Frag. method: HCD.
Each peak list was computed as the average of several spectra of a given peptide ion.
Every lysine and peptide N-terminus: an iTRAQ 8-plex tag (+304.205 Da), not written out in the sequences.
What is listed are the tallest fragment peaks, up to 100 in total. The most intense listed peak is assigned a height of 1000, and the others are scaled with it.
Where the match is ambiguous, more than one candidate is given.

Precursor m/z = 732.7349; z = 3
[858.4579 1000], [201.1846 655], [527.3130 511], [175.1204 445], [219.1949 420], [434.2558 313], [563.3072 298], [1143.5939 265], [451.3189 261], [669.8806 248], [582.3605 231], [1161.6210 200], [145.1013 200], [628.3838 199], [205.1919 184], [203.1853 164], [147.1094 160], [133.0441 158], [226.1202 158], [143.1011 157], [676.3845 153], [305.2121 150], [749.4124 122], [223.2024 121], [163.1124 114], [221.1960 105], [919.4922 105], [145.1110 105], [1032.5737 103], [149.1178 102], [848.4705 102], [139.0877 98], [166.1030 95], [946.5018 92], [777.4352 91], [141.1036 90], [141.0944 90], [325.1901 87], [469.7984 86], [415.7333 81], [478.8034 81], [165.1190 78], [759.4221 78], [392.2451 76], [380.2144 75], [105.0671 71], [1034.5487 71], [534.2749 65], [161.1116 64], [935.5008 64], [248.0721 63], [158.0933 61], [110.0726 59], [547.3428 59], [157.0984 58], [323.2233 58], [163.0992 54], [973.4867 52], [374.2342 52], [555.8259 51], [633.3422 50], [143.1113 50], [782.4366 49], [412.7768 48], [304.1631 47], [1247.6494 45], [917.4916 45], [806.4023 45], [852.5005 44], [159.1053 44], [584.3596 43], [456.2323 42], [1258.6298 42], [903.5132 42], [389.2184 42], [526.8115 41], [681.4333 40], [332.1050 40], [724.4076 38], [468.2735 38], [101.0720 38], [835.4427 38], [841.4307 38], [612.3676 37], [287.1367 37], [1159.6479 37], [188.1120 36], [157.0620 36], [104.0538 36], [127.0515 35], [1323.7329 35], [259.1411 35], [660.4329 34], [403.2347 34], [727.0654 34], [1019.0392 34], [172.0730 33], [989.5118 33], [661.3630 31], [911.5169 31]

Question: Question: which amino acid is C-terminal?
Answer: R (arginine).

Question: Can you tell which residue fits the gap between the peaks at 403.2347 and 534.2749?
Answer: The gap equals 131.0402 and corresponds to methionine (M), which has a residue mass of 131.0405.

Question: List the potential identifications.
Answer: SKNN(+0.98)GIDPQVMVER 0.99

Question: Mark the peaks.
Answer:
* 101.0720 = imm Q
* 104.0538 = imm M
* 158.0933 = y1-NH3
* 175.1204 = y1
* 287.1367 = y2-NH3
* 304.1631 = y2
* 305.2121 = intact tag
* 325.1901 = internal PQV
* 392.2451 = b1
* 403.2347 = y3
* 412.7768 = b2^2
* 456.2323 = internal PQVM
* 469.7984 = b3^2
* 527.3130 = b4^2
* 534.2749 = y4
* 555.8259 = b5^2
* 612.3676 = b6^2
* 633.3422 = y5
* 661.3630 = b7-NH3^2
* 669.8806 = b7^2
* 727.0654 = prec-NH3^3
* 782.4366 = b9^2
* 841.4307 = y7-NH3
* 858.4579 = y7
* 973.4867 = y8
* 1143.5939 = y10
* 1258.6298 = y11

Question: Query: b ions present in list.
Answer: b1, b2, b3, b4, b5, b6, b7 and b9.

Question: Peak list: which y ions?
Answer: y1, y2, y3, y4, y5, y7, y8, y10 and y11.

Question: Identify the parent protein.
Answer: Leucine--tRNA ligase (leuS, P07813), residues 623 to 636.